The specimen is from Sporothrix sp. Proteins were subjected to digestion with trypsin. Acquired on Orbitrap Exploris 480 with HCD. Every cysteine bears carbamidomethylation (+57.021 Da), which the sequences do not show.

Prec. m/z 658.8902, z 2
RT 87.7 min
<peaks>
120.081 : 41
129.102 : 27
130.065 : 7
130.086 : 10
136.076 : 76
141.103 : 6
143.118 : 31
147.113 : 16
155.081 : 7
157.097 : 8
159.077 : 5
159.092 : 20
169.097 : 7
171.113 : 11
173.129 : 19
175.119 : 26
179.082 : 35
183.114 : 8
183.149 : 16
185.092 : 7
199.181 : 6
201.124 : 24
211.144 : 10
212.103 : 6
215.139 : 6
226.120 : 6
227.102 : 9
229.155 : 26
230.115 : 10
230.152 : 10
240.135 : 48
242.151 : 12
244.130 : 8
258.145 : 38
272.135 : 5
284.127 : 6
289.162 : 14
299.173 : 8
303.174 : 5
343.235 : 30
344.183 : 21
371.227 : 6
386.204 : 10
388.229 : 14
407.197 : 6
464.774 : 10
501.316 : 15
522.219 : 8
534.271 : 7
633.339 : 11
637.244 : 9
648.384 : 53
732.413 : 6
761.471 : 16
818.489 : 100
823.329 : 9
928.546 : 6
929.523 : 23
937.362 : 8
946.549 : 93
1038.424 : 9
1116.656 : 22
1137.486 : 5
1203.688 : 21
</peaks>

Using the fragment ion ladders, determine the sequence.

Neutral precursor mass: 1315.766 Da, from m/z 658.8902 at charge 2+.

We read the y series from the C-terminus, starting from water plus a proton (19.018):
y1 175.119: +156.101 = R
y2 289.162: +114.043 = N
y3 388.229: +99.067 = V
y4 501.316: +113.087 = L/I
y5 648.384: +147.068 = F
y6 761.471: +113.087 = L/I
y7 818.489: +57.018 = G
y8 946.549: +128.060 = Q
y10 1116.656: +170.107 = possibly A + V, or G + L/I (order not shown)
y11 1203.688: +87.032 = S
Subtract the last y ion from the whole peptide (MH+): 113.09 = L/I

b series, read from the N-terminus, beginning at a proton (1.007):
b2 201.124: +200.117 = possibly L/I + S, or T + V (order not shown)
b3 258.145: +57.021 = G
b4 371.227: +113.082 = L/I

Matched peptide: ISGIQGIFLVNR. Calculated mass: 1315.761 Da. These steps cannot tell L from I.

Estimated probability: 0.99
Marked peaks:
| m/z | ion |
|---|---|
| 120.081 | imm. F |
| 143.118 | int(GI-CO) |
| 171.113 | int(GI) |
| 173.129 | a(2) |
| 175.119 | y(1) |
| 183.114 | b(2)-H2O |
| 201.124 | b(2) |
| 230.152 | a(3) |
| 240.135 | b(3)-H2O |
| 242.151 | int(IQ) |
| 258.145 | b(3) |
| 272.135 | y(2)-NH3 |
| 289.162 | y(2) |
| 299.173 | int(GIQ) |
| 343.235 | a(4) |
| 371.227 | b(4) |
| 386.204 | int(SGIQ) |
| 388.229 | y(3) |
| 501.316 | y(4) |
| 648.384 | y(5) |
| 761.471 | y(6) |
| 818.489 | y(7) |
| 929.523 | y(8)-NH3 |
| 946.549 | y(8) |
| 1116.656 | y(10) |
| 1203.688 | y(11) |